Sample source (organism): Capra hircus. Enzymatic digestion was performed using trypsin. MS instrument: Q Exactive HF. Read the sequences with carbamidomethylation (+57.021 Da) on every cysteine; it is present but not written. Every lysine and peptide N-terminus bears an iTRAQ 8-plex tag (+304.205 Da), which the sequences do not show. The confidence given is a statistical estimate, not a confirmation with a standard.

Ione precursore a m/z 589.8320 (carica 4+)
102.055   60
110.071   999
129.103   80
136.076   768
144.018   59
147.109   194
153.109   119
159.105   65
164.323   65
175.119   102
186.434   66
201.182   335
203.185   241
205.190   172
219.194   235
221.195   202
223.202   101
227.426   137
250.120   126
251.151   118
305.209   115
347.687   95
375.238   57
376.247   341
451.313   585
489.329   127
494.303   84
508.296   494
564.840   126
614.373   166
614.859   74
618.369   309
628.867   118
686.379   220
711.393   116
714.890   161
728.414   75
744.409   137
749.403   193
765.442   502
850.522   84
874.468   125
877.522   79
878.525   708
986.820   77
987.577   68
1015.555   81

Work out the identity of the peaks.
451.31: y1 +K
614.37: y2 +Y
728.41: y3 +N
376.25: b1 +A
489.33: b2 +L
618.37: b3 +E
765.44: b4 +F
878.53: b5 +L
508.30: b6++ +H
564.84: b7++ +L
628.87: b8++ +Q
686.38: b9++ +D
714.89: b10++ +G
711.39: y3-NH3
749.40: b11-H2O++
251.15: LH internal
102.06: E immonium
110.07: H immonium
136.08: Y immonium
305.21: tag ion

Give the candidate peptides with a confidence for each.
- ALEFLHLQDGSINYK, 99%

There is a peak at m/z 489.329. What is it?
m/z 489.329 corresponds to b2, i.e. the first 2 residues (AL), charge 1+.

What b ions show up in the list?
b1, b2, b3, b4, b5, b6, b7, b8, b9 and b10.